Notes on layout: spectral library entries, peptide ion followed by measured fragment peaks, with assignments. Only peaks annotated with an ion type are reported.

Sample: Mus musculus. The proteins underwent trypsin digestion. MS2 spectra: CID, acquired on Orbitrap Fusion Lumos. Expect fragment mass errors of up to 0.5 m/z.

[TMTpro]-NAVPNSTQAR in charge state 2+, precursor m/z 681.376
BEGIN PEAKS
(419.2 171) = b1
(462.3 40) = a2
(490.2 254) = b2
(561.3 76) = a3
(589.3 900) = b3
(672.6 999) = precursor-H2O++
(756.3 74) = y7-NH3
(773.4 833) = y7
(774.4 64) = y7 M+1
(872.4 157) = y8
(887.5 58) = b6
(943.4 360) = y9
(944.4 52) = y9 M+1
(1187.5 61) = b9
END PEAKS
Confidence: 0.98

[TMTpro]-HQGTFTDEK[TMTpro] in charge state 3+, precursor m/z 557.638
BEGIN PEAKS
(355.6 207) = b4-H2O++
(364.7 124) = b4++
(429.2 145) = b5-H2O++
(438.1 140) = b5++
(442.2 182) = b1
(443.2 43) = b1 M+1
(451.2 391) = y1
(452.0 57) = y1 M+1
(479.7 316) = b6-H2O++
(488.8 145) = b6++
(546.0 999) = b7++
(570.2 47) = b2
(580.3 242) = y2
(581.3 65) = y2 M+1
(610.8 350) = b8++
(615.3 93) = y8++
(695.4 305) = y3
(696.2 40) = y3 M+1
(728.3 54) = b4
(796.4 237) = y4
(797.3 35) = y4 M+1
(875.5 45) = b5
(943.4 71) = y5
END PEAKS
Confidence: 0.99